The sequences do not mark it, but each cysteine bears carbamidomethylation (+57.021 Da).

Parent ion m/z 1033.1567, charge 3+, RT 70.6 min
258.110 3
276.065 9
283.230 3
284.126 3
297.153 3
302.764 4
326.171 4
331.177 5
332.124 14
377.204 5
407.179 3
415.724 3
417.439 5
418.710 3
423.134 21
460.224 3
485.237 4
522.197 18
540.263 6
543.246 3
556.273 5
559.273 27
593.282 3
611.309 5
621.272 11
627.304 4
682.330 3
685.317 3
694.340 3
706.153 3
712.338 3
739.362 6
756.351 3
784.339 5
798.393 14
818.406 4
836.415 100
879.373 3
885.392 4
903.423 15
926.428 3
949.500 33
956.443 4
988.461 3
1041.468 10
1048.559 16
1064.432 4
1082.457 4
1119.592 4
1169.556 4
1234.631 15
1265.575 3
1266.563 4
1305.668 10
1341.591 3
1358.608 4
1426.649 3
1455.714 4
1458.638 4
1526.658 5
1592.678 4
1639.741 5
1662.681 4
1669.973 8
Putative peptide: DCFVVYIGSHGDNGASIADAVLPGAAYTEK
Confidence in the match: 99%
Calculated monoisotopic mass: 3096.4499 Da | Explained intensity: 59% | Bond coverage: 18 of 29 | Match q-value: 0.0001 | Residues the ladder does not order: D1-C2, I7-S9, H10-A15, S16-I17, T28-K30
Interpreted peaks:
258.110 3 internal ADA
276.065 9 b2
283.230 3 n/a
284.126 3 n/a
297.153 3 y5-H2O²⁺
302.764 4 n/a
326.171 4 n/a
331.177 5 n/a
332.124 14 n/a
377.204 5 y3
407.179 3 n/a
415.724 3 n/a
417.439 5 n/a
418.710 3 y8²⁺
423.134 21 b3
460.224 3 n/a
485.237 4 n/a
522.197 18 b4
540.263 6 y4
543.246 3 n/a
556.273 5 n/a
559.273 27 n/a
593.282 3 y5-H2O
611.309 5 y5
621.272 11 b5
627.304 4 n/a
682.330 3 y6
685.317 3 n/a
694.340 3 n/a
706.153 3 n/a
712.338 3 n/a
739.362 6 y7
756.351 3 n/a
784.339 5 b6
798.393 14 n/a
818.406 4 y8-H2O
836.415 100 y8
879.373 3 n/a
885.392 4 n/a
903.423 15 n/a
926.428 3 n/a
949.500 33 y9
956.443 4 n/a
988.461 3 n/a
1041.468 10 b9
1048.559 16 y10
1064.432 4 n/a
1082.457 4 n/a
1119.592 4 y11
1169.556 4 n/a
1234.631 15 y12
1265.575 3 n/a
1266.563 4 n/a
1305.668 10 y13
1341.591 3 n/a
1358.608 4 n/a
1426.649 3 n/a
1455.714 4 n/a
1458.638 4 n/a
1526.658 5 n/a
1592.678 4 b15
1639.741 5 n/a
1662.681 4 b16-NH3
1669.973 8 n/a

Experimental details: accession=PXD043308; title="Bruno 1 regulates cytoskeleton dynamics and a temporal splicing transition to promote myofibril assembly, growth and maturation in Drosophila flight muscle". Organism: Drosophila melanogaster. Experimental condition: material: flight muscle. The protease here was trypsin. Recorded with HCD fragmentation (instrument: Q Exactive HF).